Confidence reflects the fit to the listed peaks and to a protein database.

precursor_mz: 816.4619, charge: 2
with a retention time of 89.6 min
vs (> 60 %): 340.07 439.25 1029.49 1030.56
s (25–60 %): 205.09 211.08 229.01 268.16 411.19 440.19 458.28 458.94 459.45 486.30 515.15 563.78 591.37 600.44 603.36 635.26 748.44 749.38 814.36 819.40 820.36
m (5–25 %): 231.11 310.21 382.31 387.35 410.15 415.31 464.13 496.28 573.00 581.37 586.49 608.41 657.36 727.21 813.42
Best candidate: DSHVPVLAPLPIGFAV, probability 0.99
Mods: none
Chemical formula: C78H122N18O20
Bond coverage: 8 of 15
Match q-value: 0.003
Neutral mass: 1630.909 Da
Identified fragments:
m/z 603.36: y6
m/z 813.42: y8 +PL
m/z 340.07: b3 +DSH
m/z 439.25: b4 +V
m/z 635.26: b6 +PV
m/z 748.44: b7 +L
m/z 819.40: b8 +A
m/z 410.15: b8(2+)
m/z 458.94: b9(2+) +P
m/z 1029.49: b10 +L
m/z 563.78: b11(2+) +P
m/z 411.19: a4
m/z 440.19: b4 iso1
m/z 820.36: b8 iso1
m/z 1030.56: b10 iso1

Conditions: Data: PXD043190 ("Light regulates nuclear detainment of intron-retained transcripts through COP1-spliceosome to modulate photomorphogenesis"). Taxon: Arabidopsis thaliana. Experimental condition: genotype: DCS6 overexpression (YFP tag); treatment: immunoprecipitation bait DCS6 (YFP tag). Cleaved with trypsin. Peptides were fragmented with HCD and the spectra were recorded on Orbitrap Fusion. Low-resolution MS/MS; allow 0.5 m/z on fragment masses.